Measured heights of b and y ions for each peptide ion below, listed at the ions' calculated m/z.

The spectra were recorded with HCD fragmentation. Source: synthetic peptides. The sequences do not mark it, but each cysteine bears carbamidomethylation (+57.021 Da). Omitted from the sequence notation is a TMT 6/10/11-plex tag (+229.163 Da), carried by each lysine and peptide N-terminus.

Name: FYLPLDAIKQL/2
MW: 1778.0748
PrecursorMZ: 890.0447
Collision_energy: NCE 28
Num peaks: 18
377.24 33 b1
540.30 32 b2
563.86 4 y8++
617.42 12 y3
653.39 100 b3
730.50 4 y4
760.47 36 b9++
801.54 52 y5
824.50 40 b10++
863.52 5 b5
916.57 7 y6
978.55 36 b6
1029.65 2 y7
1049.59 3 b7
1126.70 71 y8
1162.67 6 b8
1239.79 13 y9
1402.85 12 y10

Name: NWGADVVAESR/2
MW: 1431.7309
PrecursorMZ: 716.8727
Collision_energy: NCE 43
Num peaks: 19
175.12 54 y1
262.15 100 y2
344.21 68 b1
391.19 6 y3
462.23 10 y4
530.29 12 b2
561.30 7 y5
587.31 15 b3
658.35 9 b4
660.37 39 y6
773.38 77 b5
775.39 4 y7
846.43 2 y8
872.45 18 b6
903.45 7 y9
971.51 4 b7
1042.55 2 b8
1089.53 4 y10
1258.63 2 b10

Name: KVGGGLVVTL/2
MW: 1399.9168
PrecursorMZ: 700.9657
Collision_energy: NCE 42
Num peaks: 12
132.10 4 y1
233.15 14 y2
429.28 55 b5++
485.83 100 b6++
535.36 50 b7++
584.89 6 b8++
587.43 8 b1
686.50 2 b2
800.54 2 b4
857.56 12 b5
970.64 15 b6
1069.71 6 b7

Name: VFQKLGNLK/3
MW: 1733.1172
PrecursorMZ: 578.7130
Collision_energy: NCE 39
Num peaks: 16
329.24 76 b1
376.28 59 y1
476.31 24 b2
481.32 47 b4++
489.36 24 y2
537.86 29 b5++
565.89 29 y6++
566.37 29 b6++
603.40 18 y3
604.37 18 b3
623.39 35 b7++
629.92 24 y7++
660.42 65 y4
679.93 18 b8++
703.45 100 y8++
773.51 41 y5

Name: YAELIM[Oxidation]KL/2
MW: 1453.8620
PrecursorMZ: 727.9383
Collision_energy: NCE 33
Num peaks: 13
393.23 100 b1
464.27 50 b2
489.36 42 y2
593.31 94 b3
636.40 32 y3
662.39 54 b7++
706.40 81 b4
749.48 26 y4
819.48 69 b5
862.56 18 y5
966.52 8 b6
991.61 11 y6
1062.64 28 y7

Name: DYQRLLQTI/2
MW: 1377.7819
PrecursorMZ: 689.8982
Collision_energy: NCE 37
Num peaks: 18
132.10 28 y1
233.15 45 y2
345.20 100 b1
361.21 8 y3
396.71 70 b4++
453.26 24 b5++
508.26 43 b2
509.80 32 b6++
573.83 73 b7++
624.35 36 b8++
636.32 27 b3
743.48 6 y6
792.42 5 b4
871.54 7 y7
905.50 4 b5
1018.59 9 b6
1034.60 54 y8
1146.65 5 b7

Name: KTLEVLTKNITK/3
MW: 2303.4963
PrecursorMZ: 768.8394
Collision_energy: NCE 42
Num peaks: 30
344.74 8 b2++
376.28 100 y1
401.28 10 b3++
465.80 76 b4++
477.32 84 y2
515.34 32 b5++
531.36 21 y5++
571.88 16 b6++
581.88 15 y6++
587.43 58 b1
590.41 32 y3
622.40 6 b7++
638.42 10 y7++
687.96 9 y8++
688.48 28 b2
704.45 52 y4
801.03 13 b8++
801.56 33 b3
809.02 9 y10++
858.06 36 b9++
859.55 9 y11++
914.60 14 b10++
930.60 72 b4
965.12 6 b11++
1029.67 41 b5
1061.71 12 y5
1142.75 28 b6
1162.76 15 y6
1243.80 8 b7
1275.84 8 y7

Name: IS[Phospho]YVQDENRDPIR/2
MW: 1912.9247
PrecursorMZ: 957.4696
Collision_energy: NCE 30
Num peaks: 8
175.12 16 y1
343.25 11 b1
385.26 100 y3
500.28 5 y4
702.85 2 y11++
770.43 5 y6
899.47 45 y7
1015.47 2 b6

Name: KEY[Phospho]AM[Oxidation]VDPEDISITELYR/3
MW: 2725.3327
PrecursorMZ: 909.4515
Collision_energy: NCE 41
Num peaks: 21
175.12 57 y1
294.22 11 b1++
338.18 16 y2
358.74 38 b2++
451.27 35 y3
480.25 33 b3++
515.77 64 b4++
580.31 23 y4
587.43 15 b1
589.29 14 b5++
681.36 22 y5
696.34 27 b7++
716.47 13 b2
794.44 15 y6
881.47 50 y7
994.56 58 y8
1030.54 11 b4
1109.58 24 y9
1238.63 11 y10
1335.68 100 y11
1450.71 6 y12

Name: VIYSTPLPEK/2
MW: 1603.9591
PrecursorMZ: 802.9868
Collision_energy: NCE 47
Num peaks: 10
329.24 100 b1
376.28 53 y1
442.32 49 b2
505.32 9 y2
602.37 54 y3
605.39 25 b3
692.42 16 b4
715.46 4 y4
793.47 4 b5
812.51 4 y5

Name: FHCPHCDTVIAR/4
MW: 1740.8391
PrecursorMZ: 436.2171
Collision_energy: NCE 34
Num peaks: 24
175.12 34 y1
180.12 4 y3++
246.16 39 y2
257.65 11 b2++
303.48 4 b5+++
337.67 12 b3++
356.83 3 b6+++
359.24 100 y3
377.24 19 b1
395.17 31 b7+++
428.85 3 b8+++
454.72 19 b5++
458.31 23 y4
486.24 6 y8++
514.30 28 b2
534.74 7 b6++
559.36 10 y5
592.25 49 b7++
642.78 11 b8++
674.33 22 b3
683.31 1 y11++
692.31 2 b9++
834.41 6 y7
908.44 4 b5